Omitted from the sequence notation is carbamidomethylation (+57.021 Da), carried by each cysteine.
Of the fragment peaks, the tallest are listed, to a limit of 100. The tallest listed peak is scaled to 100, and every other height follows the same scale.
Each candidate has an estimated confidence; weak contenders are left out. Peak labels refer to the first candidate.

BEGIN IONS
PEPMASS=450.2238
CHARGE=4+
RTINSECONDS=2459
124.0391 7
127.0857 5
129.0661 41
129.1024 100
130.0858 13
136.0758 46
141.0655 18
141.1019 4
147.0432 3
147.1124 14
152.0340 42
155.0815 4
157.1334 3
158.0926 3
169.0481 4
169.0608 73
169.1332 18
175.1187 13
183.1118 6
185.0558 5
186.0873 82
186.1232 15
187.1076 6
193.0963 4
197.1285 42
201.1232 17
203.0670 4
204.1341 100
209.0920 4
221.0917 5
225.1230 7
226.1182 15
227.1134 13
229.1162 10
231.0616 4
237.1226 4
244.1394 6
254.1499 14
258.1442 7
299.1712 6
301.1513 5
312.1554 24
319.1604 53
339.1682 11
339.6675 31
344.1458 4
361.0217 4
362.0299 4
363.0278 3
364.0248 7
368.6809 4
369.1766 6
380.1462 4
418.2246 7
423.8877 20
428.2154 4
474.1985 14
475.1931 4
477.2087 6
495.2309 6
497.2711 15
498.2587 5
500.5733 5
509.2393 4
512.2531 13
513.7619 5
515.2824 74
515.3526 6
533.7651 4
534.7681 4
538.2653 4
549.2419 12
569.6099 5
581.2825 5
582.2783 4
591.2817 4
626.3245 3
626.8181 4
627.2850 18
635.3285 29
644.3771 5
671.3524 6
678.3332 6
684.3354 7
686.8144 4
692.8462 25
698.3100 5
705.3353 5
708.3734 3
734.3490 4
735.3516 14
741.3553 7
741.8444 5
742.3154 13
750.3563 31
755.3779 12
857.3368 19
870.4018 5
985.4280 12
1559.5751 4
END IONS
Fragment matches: 147.1124 -> y1, 204.1341 -> y2, 319.1604 -> y3, 418.2246 -> y4, 515.2824 -> y5, 258.1442 -> y5++, 513.7619 -> y10++, 635.3285 -> y12++, 423.8877 -> y12+++, 692.8462 -> y13++, 750.3563 -> y14++, 500.5733 -> y14+++, 538.2653 -> y15+++, 186.0873 -> b2, 299.1712 -> b3, 129.1024 -> y1-H2O, 130.0858 -> y1-NH3, 186.1232 -> y2-H2O, 187.1076 -> y2-NH3, 301.1513 -> y3-H2O, 498.2587 -> y5-NH3, 428.2154 -> y8-NH3++, 626.3245 -> y12-H2O++, 626.8181 -> y12-NH3++, 684.3354 -> y13-NH3++, 741.3553 -> y14-H2O++, 741.8444 -> y14-NH3++, 169.0608 -> b2-NH3, 158.0926 -> a2, 127.0857 -> int(PG-CO), 155.0815 -> int(PG), 169.1332 -> int(PV-CO), 185.0558 -> int(DS-H2O), 197.1285 -> int(PV), 201.1232 -> int(LD-CO), 203.0670 -> int(DS), 229.1162 -> int(LD), 231.0616 -> int(DD), 244.1394 -> int(SR), 312.1554 -> int(PVN(+0.98)), 344.1458 -> int(LDD), 369.1766 -> int(PVN(+0.98)G)
Peptide call: GQLDDSRPGNDKPVN(+0.98)GK
Est. probability: 99%
Lower-ranked matches: -
Molecular formula: C73H120N24O29
Theoretical neutral mass: 1796.8653 Da
Precursor error: +0.4 ppm
Bond coverage: 10 of 16
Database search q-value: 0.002
Precursor neutral mass: 1796.866 Da

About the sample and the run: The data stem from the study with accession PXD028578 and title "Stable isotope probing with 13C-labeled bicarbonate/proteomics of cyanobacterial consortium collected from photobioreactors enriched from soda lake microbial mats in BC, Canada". Sample: Phormidium sp. OSCR. The sample: material: cell pellet; treatment: 13C-bicarbonate (2% 13C); setting: stirred photobioreactor, 16:8 h light:dark. The proteins were cleaved with trypsin. Measured on Q Exactive (HCD).